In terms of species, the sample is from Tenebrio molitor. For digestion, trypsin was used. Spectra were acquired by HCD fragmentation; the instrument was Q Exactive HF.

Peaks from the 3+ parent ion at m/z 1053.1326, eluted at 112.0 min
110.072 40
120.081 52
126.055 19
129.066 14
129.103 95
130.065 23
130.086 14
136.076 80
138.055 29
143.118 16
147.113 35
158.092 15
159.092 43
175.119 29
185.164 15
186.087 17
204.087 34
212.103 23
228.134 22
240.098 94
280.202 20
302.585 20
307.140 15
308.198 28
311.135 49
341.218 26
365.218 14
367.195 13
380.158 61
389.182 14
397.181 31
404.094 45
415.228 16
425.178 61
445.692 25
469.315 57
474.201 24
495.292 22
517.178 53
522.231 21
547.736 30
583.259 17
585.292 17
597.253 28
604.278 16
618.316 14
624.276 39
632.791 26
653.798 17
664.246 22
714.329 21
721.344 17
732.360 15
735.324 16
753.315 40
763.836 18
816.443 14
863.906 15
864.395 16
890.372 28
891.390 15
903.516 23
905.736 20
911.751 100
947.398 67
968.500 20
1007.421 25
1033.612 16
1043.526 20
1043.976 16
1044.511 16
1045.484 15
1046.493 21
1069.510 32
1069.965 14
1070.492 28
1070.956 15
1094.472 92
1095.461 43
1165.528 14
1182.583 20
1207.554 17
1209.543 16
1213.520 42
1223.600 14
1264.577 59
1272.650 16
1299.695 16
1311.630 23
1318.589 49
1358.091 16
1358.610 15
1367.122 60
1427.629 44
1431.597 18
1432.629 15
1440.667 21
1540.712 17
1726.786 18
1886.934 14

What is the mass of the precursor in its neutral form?
3156.376 Da. Working: subtract the proton mass 1.00728 from the m/z, then multiply by 3.

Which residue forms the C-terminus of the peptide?
R = arginine.

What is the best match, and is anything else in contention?
[Gln->pyro-Glu]-QQANPPIGTEHC[Carbamidomethyl]DWLYGIFGHETSC[Carbamidomethyl]TR
Estimated probability: 0.99

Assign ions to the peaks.
175.119 y1, 624.276 y5, 753.315 y6, 890.372 y7, 445.692 y7 2+, 947.398 y8, 474.201 y8 2+, 1094.472 y9, 547.736 y9 2+, 1207.554 y10, 604.278 y10 2+, 1264.577 y11, 632.791 y11 2+, 1427.629 y12, 714.329 y12 2+, 1540.712 y13, 1726.786 y14, 863.906 y14 2+, 1069.965 y17 2+, 1213.520 y20 2+, 1318.589 y22 2+, 1367.122 y23 2+, 240.098 b2, 311.135 b3, 425.178 b4, 522.231 b5, 732.360 b7, 1431.597 b13, 158.092 y1-NH3, 1358.091 y23-H2O 2+, 1358.610 y23-NH3 2+, 1432.629 b25-H2O 2+, 212.103 a2, 397.181 a4, 186.087 int. AN, 308.198 int. PPI, 365.218 int. PPIG, 110.072 immonium H, 120.081 immonium F, 136.076 immonium Y, 159.092 immonium W

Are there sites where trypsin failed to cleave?
The peptide contains none.